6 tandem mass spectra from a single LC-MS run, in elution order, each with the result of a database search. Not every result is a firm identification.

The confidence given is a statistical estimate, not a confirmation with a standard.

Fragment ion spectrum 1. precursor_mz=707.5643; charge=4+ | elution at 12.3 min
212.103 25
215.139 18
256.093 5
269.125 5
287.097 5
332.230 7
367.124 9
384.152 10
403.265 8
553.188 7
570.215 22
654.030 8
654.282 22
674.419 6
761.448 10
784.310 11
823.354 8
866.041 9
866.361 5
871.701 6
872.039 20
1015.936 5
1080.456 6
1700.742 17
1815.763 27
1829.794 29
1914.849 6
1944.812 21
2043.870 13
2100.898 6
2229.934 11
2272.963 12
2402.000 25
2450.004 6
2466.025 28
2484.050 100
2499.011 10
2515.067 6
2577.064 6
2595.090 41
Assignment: TIPNGDADVDGNGHGTHC[Glutathione]SGTIAGKK
Conf.: 0.35
Fragment matches: 332.230 y3 +GKK | 403.265 y4 +A | 674.419 y7 +GTI | 761.448 y8 +S | 1829.794 y16 | 1944.812 y17 +D | 2043.870 y18 +V | 2229.934 y20 +AD | 2402.000 y22 +GD | 871.701 y24+++ +PN | 654.030 y24++++ | 215.139 b2 +TI | 2499.011 y23-NH3 | 2595.090 y24-H2O | 269.125 int(PNG) | 287.097 int(NGD) | 384.152 int(PNGD) | 570.215 int(PNGDAD) | 654.282 y24++++ 13C

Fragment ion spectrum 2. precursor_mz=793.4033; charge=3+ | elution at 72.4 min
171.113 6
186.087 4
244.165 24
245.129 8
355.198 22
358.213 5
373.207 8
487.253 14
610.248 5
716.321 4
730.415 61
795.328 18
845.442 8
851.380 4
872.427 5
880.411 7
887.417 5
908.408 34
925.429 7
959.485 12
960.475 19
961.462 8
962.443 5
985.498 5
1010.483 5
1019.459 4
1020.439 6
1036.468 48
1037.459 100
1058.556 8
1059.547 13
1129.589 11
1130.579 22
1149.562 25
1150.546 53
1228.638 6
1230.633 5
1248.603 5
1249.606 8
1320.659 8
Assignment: NAIEHDDIQ[Deamidated]IVAVNDPFIEPK
Conf.: 0.70
Not ruled out: NAIEHDDIQIVAVN[Deamidated]DPFIEPK, probability 0.25
Same sequence; the site is what is uncertain.
Fragment matches (top candidate): 244.165 y2 +PK | 373.207 y3 +E | 730.415 y6 +PFI | 845.442 y7 +D | 959.485 y8 +N | 1058.556 y9 +V | 1129.589 y10 +A | 1228.638 y11 +V | 186.087 b2 +NA | 795.328 b7 | 908.408 b8 +I | 1037.459 b9 +Q[Deamidated] | 1150.546 b10 +I | 1249.606 b11 +V | 1320.659 b12 +A | 355.198 y3-H2O | 1019.459 b9-H2O | 1020.439 b9-NH3 | 880.411 a8 | 171.113 int(VA) | 245.129 int(PF) | 358.213 int(PFI) | 487.253 int(PFIE)

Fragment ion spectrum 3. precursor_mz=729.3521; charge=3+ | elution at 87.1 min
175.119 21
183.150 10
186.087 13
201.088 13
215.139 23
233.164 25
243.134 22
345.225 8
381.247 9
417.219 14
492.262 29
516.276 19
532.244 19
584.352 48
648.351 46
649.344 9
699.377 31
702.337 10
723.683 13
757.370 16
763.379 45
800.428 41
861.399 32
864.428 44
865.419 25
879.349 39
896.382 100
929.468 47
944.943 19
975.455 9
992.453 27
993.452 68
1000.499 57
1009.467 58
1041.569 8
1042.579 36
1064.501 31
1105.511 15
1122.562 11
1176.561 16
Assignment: QGLNNFAEILAETDGVM[Oxidation]VAR + a sodium ion in place of a proton (+21.982 Da) (site open)
Conf.: 0.90
Fragment matches: 175.119 y1 +R | 345.225 y3 +VA | 492.262 y4 +M[Oxidation] | 648.351 y6 +GV | 763.379 y7 +D | 864.428 y8 +T | 993.452 y9 +E | 1064.501 y10 +A | 186.087 b2 +QG | 896.382 b8 | 1009.467 b9 +I | 1122.562 b10 +L | 584.352 y6-CH4SO | 699.377 y7-CH4SO | 800.428 y8-CH4SO | 929.468 y9-CH4SO | 975.455 y9-H2O | 879.349 b8-NH3 | 992.453 b9-NH3 | 1105.511 b10-NH3 | 1176.561 b11-NH3 | 723.683 precursor-NH3+++ | 201.088 int(AE) | 417.219 int(VM[Oxidation]VA)

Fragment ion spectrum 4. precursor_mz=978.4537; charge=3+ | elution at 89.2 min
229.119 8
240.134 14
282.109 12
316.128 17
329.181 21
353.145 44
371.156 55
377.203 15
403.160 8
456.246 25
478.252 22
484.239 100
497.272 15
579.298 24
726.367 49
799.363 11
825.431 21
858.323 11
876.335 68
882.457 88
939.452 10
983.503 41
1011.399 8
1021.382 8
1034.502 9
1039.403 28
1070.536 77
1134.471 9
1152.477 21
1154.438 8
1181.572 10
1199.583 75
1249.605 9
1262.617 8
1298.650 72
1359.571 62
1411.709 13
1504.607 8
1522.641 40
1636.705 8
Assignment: DPSAIPW[Dioxidation]SETGADYIVESTGVFTTTEK
Conf.: 0.85
Formula: C129H193N29O49 | Precursor error: -3.7 ppm
Fragment matches: 377.203 y3 +TEK | 478.252 y4 +T | 579.298 y5 +T | 726.367 y6 +F | 825.431 y7 +V | 882.457 y8 +G | 983.503 y9 +T | 1070.536 y10 +S | 1199.583 y11 +E | 1298.650 y12 +V | 371.156 b4 | 484.239 b5 +I | 799.363 b7 +PW[Dioxidation] | 1359.571 b13 | 1522.641 b14 +Y | 1181.572 y11-H2O | 282.109 b3-H2O | 353.145 b4-H2O | 456.246 a5 | 229.119 int(VE) | 316.128 int(PW[Dioxidation]) | 403.160 int(PW[Dioxidation]S)

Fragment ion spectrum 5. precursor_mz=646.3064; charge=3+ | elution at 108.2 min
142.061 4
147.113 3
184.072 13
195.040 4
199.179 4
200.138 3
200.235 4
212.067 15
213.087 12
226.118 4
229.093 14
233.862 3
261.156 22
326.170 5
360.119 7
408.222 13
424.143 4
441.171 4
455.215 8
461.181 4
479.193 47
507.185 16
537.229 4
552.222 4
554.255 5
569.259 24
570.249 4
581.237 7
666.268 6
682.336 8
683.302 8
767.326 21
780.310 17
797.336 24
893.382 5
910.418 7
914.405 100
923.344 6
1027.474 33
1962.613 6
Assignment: NNPDLENLLFD[Dehydrated]DFFNK
Conf.: 0.45
Not ruled out: NNPDLENLLFDD[Dehydrated]FFNK, probability 0.45
Same sequence; the site is what is uncertain.
Fragment matches (top candidate): 147.113 y1 +K | 261.156 y2 +N | 408.222 y3 +F | 767.326 y6 +D[Dehydrated]DF | 914.405 y7 +F | 1027.474 y8 +L | 229.093 b2 +NN | 441.171 b4 +PD | 554.255 b5 +L | 683.302 b6 +E | 797.336 b7 +N | 910.418 b8 +L | 212.067 b2-NH3 | 424.143 b4-NH3 | 537.229 b5-NH3 | 666.268 b6-NH3 | 780.310 b7-NH3 | 893.382 b8-NH3 | 213.087 int(PD) | 326.170 int(PDL) | 360.119 int(FD[Dehydrated]D) | 455.215 int(PDLE) | 507.185 int(FD[Dehydrated]DF) | 682.336 int(PDLENL)

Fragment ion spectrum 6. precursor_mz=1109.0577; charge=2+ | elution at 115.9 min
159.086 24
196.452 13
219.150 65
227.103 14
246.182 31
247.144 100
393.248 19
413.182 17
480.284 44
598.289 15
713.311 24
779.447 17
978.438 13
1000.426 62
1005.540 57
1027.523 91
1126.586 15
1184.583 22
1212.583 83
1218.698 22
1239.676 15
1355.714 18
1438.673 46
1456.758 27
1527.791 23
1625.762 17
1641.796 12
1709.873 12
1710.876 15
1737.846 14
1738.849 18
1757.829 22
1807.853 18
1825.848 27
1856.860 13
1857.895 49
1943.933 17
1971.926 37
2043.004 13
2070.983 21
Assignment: VFITDDATDLVPEWLSFVK, carrying a sodium ion in place of a proton (+21.982 Da) at an undetermined site
Conf.: 0.90
Fragment matches: 246.182 y2 +VK | 393.248 y3 +F | 480.284 y4 +S | 779.447 y6 +WL | 1027.523 y8 +PE[Cation:Na] | 1126.586 y9 +V | 1239.676 y10 +L | 1641.796 y14 | 1857.895 y16 +TD | 247.144 b2 +VF | 978.438 b9 | 1438.673 b13 | 1737.846 b15 +WL | 1971.926 b17 +SF | 2070.983 b18 +V | 1738.849 y15-H2O | 219.150 a2 | 1943.933 a17 | 2043.004 a18

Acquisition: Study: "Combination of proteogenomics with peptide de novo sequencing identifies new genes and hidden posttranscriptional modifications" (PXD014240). The sample is from Sordaria macrospora. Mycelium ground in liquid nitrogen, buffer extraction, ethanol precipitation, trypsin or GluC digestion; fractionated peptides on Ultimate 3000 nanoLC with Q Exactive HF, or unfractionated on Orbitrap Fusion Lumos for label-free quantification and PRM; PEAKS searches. Sample conditions: strain: R19027 (wild type); genotype: wild type; genome: PRJNA391581; material: mycelium; time: 7 days; medium: BMM liquid medium; method: trypsin digestion, pH 8. The proteins underwent trypsin digestion.